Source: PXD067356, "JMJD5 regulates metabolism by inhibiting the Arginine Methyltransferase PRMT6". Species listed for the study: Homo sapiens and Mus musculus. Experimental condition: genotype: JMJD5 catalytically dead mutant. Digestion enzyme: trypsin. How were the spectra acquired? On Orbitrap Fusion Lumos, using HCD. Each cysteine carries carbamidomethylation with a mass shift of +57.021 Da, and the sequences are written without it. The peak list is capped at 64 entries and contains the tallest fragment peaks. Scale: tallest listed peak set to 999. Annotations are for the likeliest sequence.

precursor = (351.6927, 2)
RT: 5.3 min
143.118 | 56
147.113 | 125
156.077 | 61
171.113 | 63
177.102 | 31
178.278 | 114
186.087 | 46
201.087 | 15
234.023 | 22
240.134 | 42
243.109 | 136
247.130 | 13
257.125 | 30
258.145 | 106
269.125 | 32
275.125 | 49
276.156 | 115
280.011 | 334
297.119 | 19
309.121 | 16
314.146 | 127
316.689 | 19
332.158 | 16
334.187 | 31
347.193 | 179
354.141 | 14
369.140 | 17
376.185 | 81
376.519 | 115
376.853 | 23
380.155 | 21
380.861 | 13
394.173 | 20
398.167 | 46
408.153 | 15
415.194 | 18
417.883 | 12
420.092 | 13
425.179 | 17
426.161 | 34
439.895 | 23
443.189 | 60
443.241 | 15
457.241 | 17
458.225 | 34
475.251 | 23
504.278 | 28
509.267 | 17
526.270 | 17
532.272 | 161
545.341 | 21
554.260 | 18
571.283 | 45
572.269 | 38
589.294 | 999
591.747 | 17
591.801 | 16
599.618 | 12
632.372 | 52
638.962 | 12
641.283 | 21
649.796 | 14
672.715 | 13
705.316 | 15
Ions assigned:
* 589.294 = y6
* 347.193 = y3
* 532.272 = y5
* 243.109 = internal GGQ
* 314.146 = internal GGQA
* 147.113 = y1
* 276.156 = y2
* 258.145 = y2-H2O
* 171.113 = b2
* 143.118 = a2
* 186.087 = internal GQ
* 571.283 = y6-H2O
* 572.269 = y6-NH3
* 458.225 = y4-NH3
* 257.125 = internal GQA
* 475.251 = y4
* 457.241 = y4-H2O
* 201.087 = internal AE
Top hit: LGGQAEK
How sure: 99%
Next best: none found
Modifications: none | Formula: C29H51N9O11 | Monoisotopic mass: 701.3708 Da | Mass error: +0.1 ppm | Backbone bonds with an ion: 6 of 6 | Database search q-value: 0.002 | Neutral mass: 701.371 Da | Order not shown by the fragments: none